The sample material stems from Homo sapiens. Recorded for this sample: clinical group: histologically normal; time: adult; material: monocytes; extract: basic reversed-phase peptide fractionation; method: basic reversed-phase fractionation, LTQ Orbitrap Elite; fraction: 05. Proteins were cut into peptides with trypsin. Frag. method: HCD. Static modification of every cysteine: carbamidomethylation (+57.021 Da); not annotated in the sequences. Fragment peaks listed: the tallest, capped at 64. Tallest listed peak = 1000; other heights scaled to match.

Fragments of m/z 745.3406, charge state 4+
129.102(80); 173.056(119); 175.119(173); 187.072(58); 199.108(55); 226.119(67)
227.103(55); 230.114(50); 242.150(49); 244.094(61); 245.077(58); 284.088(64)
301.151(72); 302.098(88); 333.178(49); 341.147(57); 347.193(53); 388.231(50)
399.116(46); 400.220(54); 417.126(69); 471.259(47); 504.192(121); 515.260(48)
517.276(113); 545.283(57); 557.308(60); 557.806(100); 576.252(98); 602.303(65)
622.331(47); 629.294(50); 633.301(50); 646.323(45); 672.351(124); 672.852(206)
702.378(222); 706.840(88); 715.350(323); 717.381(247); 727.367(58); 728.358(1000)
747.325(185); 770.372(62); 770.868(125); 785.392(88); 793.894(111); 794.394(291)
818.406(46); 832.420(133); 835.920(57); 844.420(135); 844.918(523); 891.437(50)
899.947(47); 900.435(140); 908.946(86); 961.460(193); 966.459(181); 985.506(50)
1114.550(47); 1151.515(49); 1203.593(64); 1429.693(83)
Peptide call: (ac)-DPTQHKEDEGEIQPENKEDSIENVR - fairly high
Modified residues: acetylation on the N-terminus | Bond coverage: 11 of 24 | Source protein: Shootin-1 (SHTN1, A0MZ66)
Identified fragments: y1 175.119; a2 227.103; internal-DEG-H2O 284.088; internal-DEG 302.098; internal-PEN 341.147; y3 388.231; y4 517.276; y9++ 545.283; y10++ 602.303; y12-NH3++ 706.840; y12++ 715.350; y6 717.381; y13-H2O++ 770.372; y13-NH3++ 770.868; y7 832.420; y14++ 835.920; y15-H2O++ 891.437; y15++ 900.435; y8 961.460; y10 1203.593; y12 1429.693